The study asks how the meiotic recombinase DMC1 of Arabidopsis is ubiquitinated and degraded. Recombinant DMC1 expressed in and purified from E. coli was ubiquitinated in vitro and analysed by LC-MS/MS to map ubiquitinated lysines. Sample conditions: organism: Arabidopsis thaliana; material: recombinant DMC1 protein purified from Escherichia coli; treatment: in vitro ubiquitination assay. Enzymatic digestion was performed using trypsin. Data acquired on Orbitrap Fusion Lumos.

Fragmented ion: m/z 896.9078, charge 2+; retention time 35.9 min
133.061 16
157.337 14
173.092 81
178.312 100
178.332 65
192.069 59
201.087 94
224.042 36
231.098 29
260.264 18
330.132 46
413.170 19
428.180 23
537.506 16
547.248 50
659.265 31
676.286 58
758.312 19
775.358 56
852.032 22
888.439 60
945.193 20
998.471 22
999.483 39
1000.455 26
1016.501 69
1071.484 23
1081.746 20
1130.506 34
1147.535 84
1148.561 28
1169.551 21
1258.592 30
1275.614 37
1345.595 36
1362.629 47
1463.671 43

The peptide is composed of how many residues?
Residues: 15.

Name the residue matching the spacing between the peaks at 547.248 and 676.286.
Difference 129.038, in line with glutamate (E) (residue mass 129.043).

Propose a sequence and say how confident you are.
AEETSQMQLVEREEN
Probability: 0.99
Alternatives: none found

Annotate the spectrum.
133.061 = y1, 173.092 = a2, 201.087 = b2, 231.098 = internal ET, 330.132 = b3, 413.170 = b4-H2O, 547.248 = y4, 659.265 = y5-NH3, 676.286 = y5, 775.358 = y6, 888.439 = y7, 999.483 = y8-NH3, 1000.455 = b9-H2O, 1016.501 = y8, 1130.506 = y9-NH3, 1147.535 = y9, 1258.592 = y10-NH3, 1275.614 = y10, 1345.595 = y11-NH3, 1362.629 = y11, 1463.671 = y12

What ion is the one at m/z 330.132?
The identity of the m/z 330.132 peak is b3: the first 3 residues (AEE), charge 1+.